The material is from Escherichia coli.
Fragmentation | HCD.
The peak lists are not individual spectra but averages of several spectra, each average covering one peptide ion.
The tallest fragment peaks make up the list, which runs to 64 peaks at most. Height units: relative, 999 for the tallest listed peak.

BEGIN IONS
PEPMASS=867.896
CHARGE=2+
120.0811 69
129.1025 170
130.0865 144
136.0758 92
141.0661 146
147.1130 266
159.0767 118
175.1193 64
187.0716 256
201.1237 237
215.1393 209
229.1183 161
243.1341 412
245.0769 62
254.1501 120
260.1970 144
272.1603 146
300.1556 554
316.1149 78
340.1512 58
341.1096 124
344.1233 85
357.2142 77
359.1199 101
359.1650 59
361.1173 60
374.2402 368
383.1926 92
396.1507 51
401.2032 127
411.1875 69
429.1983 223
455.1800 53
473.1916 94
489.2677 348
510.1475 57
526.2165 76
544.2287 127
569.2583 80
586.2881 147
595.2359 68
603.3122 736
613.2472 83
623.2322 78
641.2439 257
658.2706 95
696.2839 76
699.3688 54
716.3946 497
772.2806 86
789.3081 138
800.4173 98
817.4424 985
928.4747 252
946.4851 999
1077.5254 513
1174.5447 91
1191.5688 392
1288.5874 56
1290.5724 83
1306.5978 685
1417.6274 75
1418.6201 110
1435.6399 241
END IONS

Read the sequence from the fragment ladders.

The precursor, m/z 867.896 with charge state 2+, has neutral mass 1733.777 Da.

y series read C-terminus first; origin at water plus a proton (19.018):
y1 147.1130: +128.0952 = K
y2 260.1970: +113.0840 = L/I
y3 374.2402: +114.0432 = N
y4 489.2677: +115.0275 = D
y5 603.3122: +114.0445 = N
y6 716.3946: +113.0824 = L/I
y7 817.4424: +101.0478 = T
y8 946.4851: +129.0427 = E
y9 1077.5254: +131.0403 = M
y10 1191.5688: +114.0434 = N
y11 1306.5978: +115.0290 = D
y12 1435.6399: +129.0421 = E
MH+ exceeds the last y ion by 299.14, corresponding to tentatively L/I + W, order unknown

Start at 1.007 (a proton) and follow the b series from the N-terminus:
b? 187.0716: +186.0643 = tentatively W, or A + D, or E + G, order unknown
b? 300.1556: +113.0840 = L/I
b? 429.1983: +129.0427 = E
b? 544.2287: +115.0304 = D
b? 658.2706: +114.0419 = N
b? 789.3081: +131.0375 = M

Partial sequence: [gap 186.0643]LEDNMETLNDNLK. Any L could be I.

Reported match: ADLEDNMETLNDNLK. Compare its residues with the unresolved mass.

186.0643 Da is AD, whose residues add up to 186.064.
Its calculated mass is 1733.778 Da, and the precursor gives 1733.777.

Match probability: 99%
Peak labels: y1 147.11, y2 260.20, y3 374.24, y4 489.27, y5 603.31, y6 716.39, y7 817.44, y8 946.49, y9 1077.53, y10 1191.57, y11 1306.60, y12 1435.64, b2 187.07, b3 300.16, b4 429.20, b5 544.23, b6 658.27, b7 789.31, y1-H2O 129.10, y1-NH3 130.09, y3-NH3 357.21, y5-NH3 586.29, y6-NH3 699.37, y7-NH3 800.42, y8-H2O 928.47, y10-NH3 1174.54, y11-H2O 1288.59, y12-H2O 1417.63, y12-NH3 1418.62, b4-H2O 411.19, b5-H2O 526.22, b6-NH3 641.24, b7-NH3 772.28, a2 159.08, a3 272.16, a4 401.20, int. DL-CO 201.12, int. TL 215.14, int. DL 229.12, int. LE 243.13, int. ED 245.08, int. EDN-H2O 341.11, int. NDN 344.12, int. EDN 359.12, int. DNM 361.12, int. DLED 473.19